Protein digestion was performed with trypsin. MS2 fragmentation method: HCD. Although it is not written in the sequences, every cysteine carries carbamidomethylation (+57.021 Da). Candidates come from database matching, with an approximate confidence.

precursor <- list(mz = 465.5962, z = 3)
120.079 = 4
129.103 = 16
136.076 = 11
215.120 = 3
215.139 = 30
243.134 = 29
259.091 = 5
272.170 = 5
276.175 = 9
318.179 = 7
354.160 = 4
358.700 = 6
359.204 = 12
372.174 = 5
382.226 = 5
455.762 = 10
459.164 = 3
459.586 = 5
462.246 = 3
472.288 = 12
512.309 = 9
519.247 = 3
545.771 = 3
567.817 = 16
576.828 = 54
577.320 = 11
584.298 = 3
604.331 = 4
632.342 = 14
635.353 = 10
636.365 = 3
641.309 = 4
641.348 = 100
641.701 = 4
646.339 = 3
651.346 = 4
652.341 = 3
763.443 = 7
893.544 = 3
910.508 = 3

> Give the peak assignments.
272.170 = y2; 359.204 = y3; 472.288 = y4; 635.353 = y5; 318.179 = y5++; 763.443 = y6; 382.226 = y6++; 910.508 = y7; 455.762 = y7++; 512.309 = y8++; 576.828 = y9++; 641.348 = y10++; 243.134 = b2; 372.174 = b3; 462.246 = b7++; 567.817 = y9-H2O++; 632.342 = y10-H2O++; 354.160 = b3-H2O; 215.139 = a2; 459.586 = p-H2O+++; 259.091 = internal-EE; 519.247 = internal-EELF; 120.079 = imm F; 136.076 = imm Y

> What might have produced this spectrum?
IEELFKYLSPR, probability 99%